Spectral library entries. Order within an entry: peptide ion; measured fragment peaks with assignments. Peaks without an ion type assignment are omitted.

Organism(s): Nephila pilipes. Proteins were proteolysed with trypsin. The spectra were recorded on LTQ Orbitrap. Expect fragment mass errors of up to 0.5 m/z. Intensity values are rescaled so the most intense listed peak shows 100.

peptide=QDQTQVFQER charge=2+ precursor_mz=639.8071
304.19 3 y2
432.33 10 y3
456.07 6 b4-NH3
473.17 3 b4
509.33 2 y8-H2O++
579.31 27 y4
580.25 3 y4 isotope
601.30 2 b5
630.82 100 p-H2O++
678.44 15 y5
679.51 1 y5 isotope
683.14 20 b6-NH3
684.33 3 b6-NH3 isotope
700.31 2 b6
806.54 6 y6
907.45 6 y7
1035.38 3 y8
Certainty: confident, 99%